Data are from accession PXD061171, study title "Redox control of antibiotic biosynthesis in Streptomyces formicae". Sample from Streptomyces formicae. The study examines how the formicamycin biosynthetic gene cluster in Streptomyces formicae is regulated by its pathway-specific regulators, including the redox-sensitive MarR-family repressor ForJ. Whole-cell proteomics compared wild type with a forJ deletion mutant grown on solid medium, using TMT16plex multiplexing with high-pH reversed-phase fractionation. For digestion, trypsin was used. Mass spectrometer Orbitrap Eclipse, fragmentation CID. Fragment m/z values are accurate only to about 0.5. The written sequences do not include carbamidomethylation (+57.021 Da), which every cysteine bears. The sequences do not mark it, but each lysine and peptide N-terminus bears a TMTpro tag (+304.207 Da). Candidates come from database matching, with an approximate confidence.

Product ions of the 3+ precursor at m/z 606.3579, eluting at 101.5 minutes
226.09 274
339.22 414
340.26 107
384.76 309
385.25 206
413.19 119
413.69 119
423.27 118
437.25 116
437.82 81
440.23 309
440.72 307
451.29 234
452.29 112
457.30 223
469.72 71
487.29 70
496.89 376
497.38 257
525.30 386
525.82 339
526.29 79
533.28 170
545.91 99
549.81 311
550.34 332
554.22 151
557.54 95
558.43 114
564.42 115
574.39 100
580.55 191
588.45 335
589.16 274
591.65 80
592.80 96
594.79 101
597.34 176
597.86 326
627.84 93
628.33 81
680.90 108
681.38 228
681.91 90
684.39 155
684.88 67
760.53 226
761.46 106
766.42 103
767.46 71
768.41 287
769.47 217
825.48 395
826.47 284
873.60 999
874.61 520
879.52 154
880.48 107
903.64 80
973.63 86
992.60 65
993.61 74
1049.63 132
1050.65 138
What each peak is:
  457.30 y4
  558.43 y5 +T
  768.41 y7 +PL
  384.76 y7^2
  825.48 y8 +G
  413.69 y8^2
  469.72 y9^2 +L
  766.42 b4
  879.52 b5 +L
  992.60 b6 +L
  1049.63 b7 +G
  525.30 b7^2
  681.38 b10^2 +PLT
  487.29 b2-H2O
  880.48 b5 M+1
Matches:
#1 TVFNLLGPLTNPAR (90%)
Modified residues: only the fixed ones
Chemical formula: C77[13C]7H138N20[15N]2O22
Monoisotopic mass: 1816.0532 Da
Error: -0.7 ppm
Share of listed intensity explained: 22%
Backbone bonds with an ion: 6 of 13
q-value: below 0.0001
Protein's organism: Streptomyces formicae